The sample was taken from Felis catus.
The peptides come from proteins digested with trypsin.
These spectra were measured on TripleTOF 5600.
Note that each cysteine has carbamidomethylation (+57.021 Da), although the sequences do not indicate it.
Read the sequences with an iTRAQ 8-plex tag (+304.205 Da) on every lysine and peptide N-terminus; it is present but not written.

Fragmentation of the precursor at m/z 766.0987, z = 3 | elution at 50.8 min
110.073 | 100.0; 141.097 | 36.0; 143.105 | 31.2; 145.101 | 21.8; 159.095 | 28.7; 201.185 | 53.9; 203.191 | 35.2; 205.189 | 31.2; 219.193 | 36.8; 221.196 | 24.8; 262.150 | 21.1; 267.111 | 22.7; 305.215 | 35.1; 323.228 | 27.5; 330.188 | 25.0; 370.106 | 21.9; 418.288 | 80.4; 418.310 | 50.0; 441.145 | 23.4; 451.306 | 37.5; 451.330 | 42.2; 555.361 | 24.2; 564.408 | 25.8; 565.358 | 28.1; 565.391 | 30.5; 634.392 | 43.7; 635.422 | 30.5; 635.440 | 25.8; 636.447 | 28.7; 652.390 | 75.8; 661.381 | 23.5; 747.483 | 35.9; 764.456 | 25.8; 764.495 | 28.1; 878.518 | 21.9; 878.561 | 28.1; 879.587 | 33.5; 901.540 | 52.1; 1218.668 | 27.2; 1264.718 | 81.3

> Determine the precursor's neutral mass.
Applying (m/z − 1.00728) × 3 yields 2295.274 Da.

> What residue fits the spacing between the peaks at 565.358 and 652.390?
Taking the difference yields 87.032, in agreement with serine (S), residue mass 87.032.

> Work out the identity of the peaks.
564.408 y2+ +IK; 635.440 y3+ +A; 764.495 y4+ +E; 901.540 y5+ +H; 1218.668 y8+ +GEM; 565.358 b2+ +IF; 652.390 b3+ +S; 878.561 b5+ +II; 1264.718 b9+; 634.392 b3-H2O+; 747.483 b4-H2O+; 110.073 Imm-H; 305.215 tag ion

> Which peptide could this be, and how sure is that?
IFSIIAEGEMHEAIK
Chance of being right: 0.99

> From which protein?
Importin N-terminal domain-containing protein (IPO5, A0ABI7YHW3), residues 1056 to 1070.

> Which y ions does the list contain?
y2, y3, y4, y5 and y8.